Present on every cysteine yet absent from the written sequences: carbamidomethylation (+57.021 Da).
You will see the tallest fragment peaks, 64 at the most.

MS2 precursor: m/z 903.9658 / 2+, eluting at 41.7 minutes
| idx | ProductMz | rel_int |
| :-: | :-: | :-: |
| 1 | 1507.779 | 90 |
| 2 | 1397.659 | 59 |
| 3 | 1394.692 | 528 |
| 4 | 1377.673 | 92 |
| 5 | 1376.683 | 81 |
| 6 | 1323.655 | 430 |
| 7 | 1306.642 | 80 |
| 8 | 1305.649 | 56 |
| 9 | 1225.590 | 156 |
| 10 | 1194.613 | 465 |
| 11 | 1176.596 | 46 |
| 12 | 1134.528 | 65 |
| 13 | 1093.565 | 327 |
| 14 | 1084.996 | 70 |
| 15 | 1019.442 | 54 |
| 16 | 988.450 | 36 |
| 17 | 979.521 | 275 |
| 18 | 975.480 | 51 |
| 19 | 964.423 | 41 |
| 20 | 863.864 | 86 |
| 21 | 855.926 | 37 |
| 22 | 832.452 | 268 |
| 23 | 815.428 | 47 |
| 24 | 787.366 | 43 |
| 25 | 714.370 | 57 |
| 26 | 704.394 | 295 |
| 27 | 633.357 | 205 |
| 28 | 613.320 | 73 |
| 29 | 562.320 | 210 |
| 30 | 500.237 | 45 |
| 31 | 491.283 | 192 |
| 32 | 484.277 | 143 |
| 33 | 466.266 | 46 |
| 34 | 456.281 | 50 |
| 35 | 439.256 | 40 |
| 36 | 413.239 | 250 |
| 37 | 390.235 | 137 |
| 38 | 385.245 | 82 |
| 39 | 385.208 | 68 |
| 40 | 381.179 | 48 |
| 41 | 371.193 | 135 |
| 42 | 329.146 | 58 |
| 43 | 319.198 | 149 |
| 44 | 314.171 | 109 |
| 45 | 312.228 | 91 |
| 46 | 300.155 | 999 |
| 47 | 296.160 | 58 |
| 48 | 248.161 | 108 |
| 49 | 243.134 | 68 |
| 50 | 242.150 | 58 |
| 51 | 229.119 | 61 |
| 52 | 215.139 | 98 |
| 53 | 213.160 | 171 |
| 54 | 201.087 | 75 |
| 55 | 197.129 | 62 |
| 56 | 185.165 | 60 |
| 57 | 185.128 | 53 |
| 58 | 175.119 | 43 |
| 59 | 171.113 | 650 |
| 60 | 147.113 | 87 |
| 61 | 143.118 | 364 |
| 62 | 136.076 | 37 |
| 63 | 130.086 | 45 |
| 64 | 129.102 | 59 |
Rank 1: AVEIAETNFQAAATAATK
Confidence: secure, 99%
Next best: n/a
Modified residues: none | Chemical formula: C78H127N21O28 | Precursor mass error: +0.6 ppm | Explained intensity: 83% | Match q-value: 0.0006 | Protein match: Phasin (phaP1, Q0KBV4) | Species: Cupriavidus necator | Measured neutral mass: 1805.917 Da
Ion assignments:
- 129.102: y1-H2O
- 130.086: y1-NH3
- 143.118: a2
- 147.113: y1
- 171.113: b2
- 185.128: internal IA
- 201.087: internal AE
- 215.139: internal EI-CO
- 229.119: internal VE
- 243.134: internal EI
- 248.161: y2
- 296.160: internal EIA-H2O
- 300.155: b3
- 314.171: internal EIA
- 319.198: y3
- 385.245: a4
- 390.235: y4
- 413.239: b4
- 456.281: a5
- 466.266: b5-H2O
- 484.277: b5
- 491.283: y5
- 562.320: y6
- 613.320: b6
- 633.357: y7
- 704.394: y8
- 714.370: b7
- 815.428: y9-NH3
- 832.452: y9
- 975.480: b9
- 979.521: y10
- 1093.565: y11
- 1176.596: y12-H2O
- 1194.613: y12
- 1305.649: y13-H2O
- 1306.642: y13-H2O isotope
- 1323.655: y13
- 1376.683: y14-H2O
- 1377.673: y14-NH3
- 1394.692: y14
- 1507.779: y15

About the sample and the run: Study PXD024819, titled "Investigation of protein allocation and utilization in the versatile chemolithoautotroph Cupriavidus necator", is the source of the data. Organism(s): Cupriavidus necator H16. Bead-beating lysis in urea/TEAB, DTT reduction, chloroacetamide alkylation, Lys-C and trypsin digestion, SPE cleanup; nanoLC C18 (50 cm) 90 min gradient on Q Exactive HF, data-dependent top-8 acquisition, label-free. Sample conditions: strain: H16 (DSM 428); genome: GCA_000009285.2; material: whole cells; setting: chemostat steady state; medium: minimal medium, ammonium limitation (fructose carbon source); dilution rate: 0.20 per hour. The digestion used trypsin. The instrument was Q Exactive HF, and the fragmentation method was HCD.